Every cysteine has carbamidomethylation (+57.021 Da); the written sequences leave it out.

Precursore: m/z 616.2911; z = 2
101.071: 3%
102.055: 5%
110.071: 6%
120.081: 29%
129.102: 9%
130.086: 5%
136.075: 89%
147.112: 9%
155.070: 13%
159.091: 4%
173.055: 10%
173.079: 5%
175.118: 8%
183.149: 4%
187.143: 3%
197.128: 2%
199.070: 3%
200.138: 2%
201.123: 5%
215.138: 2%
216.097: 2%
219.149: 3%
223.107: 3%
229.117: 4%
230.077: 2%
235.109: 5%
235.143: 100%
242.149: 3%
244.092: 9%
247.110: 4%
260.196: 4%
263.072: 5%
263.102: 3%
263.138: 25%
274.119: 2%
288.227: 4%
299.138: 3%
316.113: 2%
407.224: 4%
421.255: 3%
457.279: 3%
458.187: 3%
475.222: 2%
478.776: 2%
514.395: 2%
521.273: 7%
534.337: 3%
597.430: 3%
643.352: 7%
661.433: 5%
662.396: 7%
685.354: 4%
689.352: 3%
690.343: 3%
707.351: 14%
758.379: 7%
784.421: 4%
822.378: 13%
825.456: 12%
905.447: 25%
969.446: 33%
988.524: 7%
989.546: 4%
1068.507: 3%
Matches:
1. YVFDWNM(+15.99)LK (0.99)
Modified residues: oxidation on M7
Theoretical neutral mass: 1230.5743 Da
Precursor error: -5.4 ppm
Backbone bonds with an ion: 7 of 8
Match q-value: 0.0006
Precursor neutral mass: 1230.568 Da
Peptide ends: one end was not made by the enzyme
Ion assignments:
F immonium	120.081
y(1)-H2O+	129.102
y(1)-NH3+	130.086
Y immonium	136.075
y(1)+	147.112
W immonium	159.091
a(2)+	235.143
y(2)+	260.196
int FD	263.102
b(2)+	263.138
y(4)+	521.273
y(5)-CH4SO+	643.352
y(5)+	707.351
y(6)-CH4SO+	758.379
y(6)+	822.378
y(7)-CH4SO+	905.447
y(7)+	969.446
y(8)+	1068.507

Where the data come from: Sample source (organism): Homo sapiens. The study asks how oncogenic NRAS Q61 mutants are stabilised in melanoma and identifies CK1δ and the deubiquitinase USP46 as regulators. Tandem affinity purification coupled to mass spectrometry was used to find interactors of FLAG-S-tagged NRAS Q61R and USP46, compared with an empty vector control, in melanoma cells. Sample details: material: cells; treatment: bait: FLAG-S-USP46; extract: tandem affinity purification (anti-FLAG then S-protein). Protease for the digest: trypsin. Run on Q Exactive, fragmented with HCD.